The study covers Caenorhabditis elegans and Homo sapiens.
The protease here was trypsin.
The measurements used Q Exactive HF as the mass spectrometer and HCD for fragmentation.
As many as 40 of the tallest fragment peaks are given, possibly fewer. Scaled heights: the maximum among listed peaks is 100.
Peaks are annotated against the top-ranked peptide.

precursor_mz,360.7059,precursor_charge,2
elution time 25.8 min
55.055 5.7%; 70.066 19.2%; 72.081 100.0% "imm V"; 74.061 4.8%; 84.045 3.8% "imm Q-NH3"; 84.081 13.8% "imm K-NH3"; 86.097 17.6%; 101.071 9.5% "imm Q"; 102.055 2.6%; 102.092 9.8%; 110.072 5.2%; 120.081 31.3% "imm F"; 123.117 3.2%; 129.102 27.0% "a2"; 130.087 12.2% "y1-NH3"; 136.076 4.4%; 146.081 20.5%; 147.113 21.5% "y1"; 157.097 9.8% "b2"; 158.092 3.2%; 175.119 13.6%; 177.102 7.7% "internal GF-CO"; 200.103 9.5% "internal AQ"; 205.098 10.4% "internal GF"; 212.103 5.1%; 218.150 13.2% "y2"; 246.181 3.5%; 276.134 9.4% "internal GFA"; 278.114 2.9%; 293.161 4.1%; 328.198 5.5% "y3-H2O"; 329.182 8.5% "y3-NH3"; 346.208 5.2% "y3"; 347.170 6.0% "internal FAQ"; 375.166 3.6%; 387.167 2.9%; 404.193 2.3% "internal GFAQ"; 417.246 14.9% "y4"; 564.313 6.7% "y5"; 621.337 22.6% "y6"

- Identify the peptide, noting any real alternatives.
  VGFAQAK
ID confidence: very high

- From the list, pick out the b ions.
  b2.

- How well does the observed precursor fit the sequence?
  With a calculated m/z of 360.7056, the error comes to +0.9 ppm.

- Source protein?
  Aspartic protease 4 (asp-4, Q21966, Caenorhabditis elegans), residues 407 to 413.

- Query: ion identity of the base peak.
  mz=72.081; ion=imm V; description=the immonium ion of valine